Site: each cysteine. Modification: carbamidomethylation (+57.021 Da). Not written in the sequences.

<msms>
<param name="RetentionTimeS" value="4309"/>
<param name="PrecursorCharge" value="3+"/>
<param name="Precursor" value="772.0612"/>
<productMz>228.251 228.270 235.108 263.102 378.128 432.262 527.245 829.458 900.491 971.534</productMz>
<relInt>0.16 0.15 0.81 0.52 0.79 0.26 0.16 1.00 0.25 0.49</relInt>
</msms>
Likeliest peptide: DFDAPLNSDIAALAAPNSVWVK
Conf.: probable
Calculated monoisotopic mass: 2313.1641 Da | Intensity explained: 93% | Protein: Acetolactate synthase (CCNA_00397, A0A0H3C5S6) | Taxon: Caulobacter vibrioides | Precursor neutral mass: 2313.162 Da | Stretches of unproven order: D1-F2, A4-L13, P16-V19, W20-K22
Fragment annotation: a2+ 235.108, b2+ 263.102, b3+ 378.128, y3+ 432.262, internal PLNSD 527.245, y7+ 829.458, y8+ 900.491, y9+ 971.534

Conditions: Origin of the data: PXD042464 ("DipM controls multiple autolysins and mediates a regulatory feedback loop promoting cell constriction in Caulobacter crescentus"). Sample from Caulobacter vibrioides. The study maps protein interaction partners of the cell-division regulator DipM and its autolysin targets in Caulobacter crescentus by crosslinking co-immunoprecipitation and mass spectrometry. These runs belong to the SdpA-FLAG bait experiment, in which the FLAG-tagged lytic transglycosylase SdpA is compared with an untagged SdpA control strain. The proteins had been digested by trypsin. Setup: Q Exactive Plus, HCD.